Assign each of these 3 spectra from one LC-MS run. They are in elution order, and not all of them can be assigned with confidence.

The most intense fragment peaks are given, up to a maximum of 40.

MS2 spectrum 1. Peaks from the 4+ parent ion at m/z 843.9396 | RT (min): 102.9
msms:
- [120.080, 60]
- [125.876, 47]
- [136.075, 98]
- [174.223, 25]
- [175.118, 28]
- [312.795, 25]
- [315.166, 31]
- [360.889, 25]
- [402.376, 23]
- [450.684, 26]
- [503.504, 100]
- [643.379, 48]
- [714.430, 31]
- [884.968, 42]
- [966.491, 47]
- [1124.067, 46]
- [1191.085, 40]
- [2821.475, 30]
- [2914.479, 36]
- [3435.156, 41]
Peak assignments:
y1 +R: 175.118
y5: 643.379
y6 +A: 714.430
b17++: 884.968
b18++ +Y: 966.491
internal-LGSG: 315.166
immonium F: 120.080
immonium Y: 136.075
Interpretation: DSAIGFSRVPPRIDSGLYLGSGYFTAIQNLR via the M+2 peak
Confidence in the match: 0.60

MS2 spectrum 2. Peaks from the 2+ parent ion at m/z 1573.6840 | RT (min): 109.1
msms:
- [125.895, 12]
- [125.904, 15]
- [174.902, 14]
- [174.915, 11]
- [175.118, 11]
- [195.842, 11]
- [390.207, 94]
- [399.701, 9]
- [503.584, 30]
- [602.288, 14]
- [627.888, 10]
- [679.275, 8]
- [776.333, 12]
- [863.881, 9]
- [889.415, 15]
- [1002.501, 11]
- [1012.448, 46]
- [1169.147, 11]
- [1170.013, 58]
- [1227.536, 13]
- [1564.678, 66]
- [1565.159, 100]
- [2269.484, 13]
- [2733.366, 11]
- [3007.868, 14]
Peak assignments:
y1 +R: 175.118
y3 +NT: 390.207
y5 +PD: 602.288
y6 +C(pam): 776.333
y7 +L: 889.415
y8 +L: 1002.501
y16++: 1012.448
y19++ +LSD: 1170.013
y20++ +D: 1227.536
prec-H2O++: 1564.678
prec-NH3++: 1565.159
Interpretation: ESTVFEDLSDEAERDEYELLC(pam)PDNTR
Confidence in the match: 0.40

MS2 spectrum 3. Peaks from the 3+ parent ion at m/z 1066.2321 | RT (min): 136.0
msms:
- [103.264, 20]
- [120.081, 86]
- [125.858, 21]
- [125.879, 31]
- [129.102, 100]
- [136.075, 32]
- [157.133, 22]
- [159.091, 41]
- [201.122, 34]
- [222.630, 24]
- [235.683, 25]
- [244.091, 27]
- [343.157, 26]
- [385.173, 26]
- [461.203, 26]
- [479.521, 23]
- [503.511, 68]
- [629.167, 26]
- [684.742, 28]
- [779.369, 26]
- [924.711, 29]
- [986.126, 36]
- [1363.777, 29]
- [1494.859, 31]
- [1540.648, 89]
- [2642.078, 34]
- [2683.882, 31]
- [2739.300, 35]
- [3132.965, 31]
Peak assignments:
y11: 1363.777
b3 +GAD: 244.091
b4 +V: 343.157
y1-H2O: 129.102
immonium F: 120.081
immonium W: 159.091
Interpretation: GADVWFKELDINTDGAVNFQEFLILVIK via the M+2 peak
Confidence in the match: 0.60

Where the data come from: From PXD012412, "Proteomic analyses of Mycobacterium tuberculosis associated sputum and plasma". The study covers Mycobacterium tuberculosis and Homo sapiens. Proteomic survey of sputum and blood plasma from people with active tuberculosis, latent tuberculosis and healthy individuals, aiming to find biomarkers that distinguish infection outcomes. Digestion: trypsin. Instrument: Q Exactive, HCD.